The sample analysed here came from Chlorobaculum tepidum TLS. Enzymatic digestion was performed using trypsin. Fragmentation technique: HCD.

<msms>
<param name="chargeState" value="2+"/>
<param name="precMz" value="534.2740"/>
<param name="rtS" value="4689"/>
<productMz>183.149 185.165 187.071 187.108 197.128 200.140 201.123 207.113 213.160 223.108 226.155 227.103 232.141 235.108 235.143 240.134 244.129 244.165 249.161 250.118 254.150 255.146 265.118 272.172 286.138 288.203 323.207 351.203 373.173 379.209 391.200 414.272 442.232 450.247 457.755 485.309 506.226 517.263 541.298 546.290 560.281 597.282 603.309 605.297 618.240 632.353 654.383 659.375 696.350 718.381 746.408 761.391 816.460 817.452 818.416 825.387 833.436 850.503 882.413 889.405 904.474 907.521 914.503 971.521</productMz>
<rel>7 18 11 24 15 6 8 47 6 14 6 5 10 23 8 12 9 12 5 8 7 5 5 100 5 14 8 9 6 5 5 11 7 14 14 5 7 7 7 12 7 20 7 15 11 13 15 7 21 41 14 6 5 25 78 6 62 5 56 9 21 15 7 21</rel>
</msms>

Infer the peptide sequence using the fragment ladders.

The precursor ion (m/z 534.2740, charge 2+) has a neutral mass of 1066.533 Da.

y series, read from the C-terminus, starting from water plus a proton (19.018):
y2 288.203: +269.185 = a gap that may be L/I + R (this step gives no order)
y4 546.290: +258.087 = a gap consistent with E + E
y5 659.375: +113.085 = L/I
y6 746.408: +87.033 = S
y7 833.436: +87.028 = S
y8 904.474: +71.038 = A
Going from the last y ion to the whole peptide (MH+): 163.07 = Y

Reading, N- to C-terminus: YASSL<gap 258.087><gap 269.185> (unresolved stretches are given as masses). L is written for L/I.

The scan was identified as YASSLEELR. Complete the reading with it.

258.087: EE, 258.085 by calculation
269.185: LR, 269.185 by calculation
Whole peptide: calculated 1066.529 Da, measured 1066.533.

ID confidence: 0.99
Peak labels: 207.113 (a2), 235.108 (b2), 288.203 (y2), 546.290 (y4), 659.375 (y5), 746.408 (y6), 833.436 (y7), 904.474 (y8)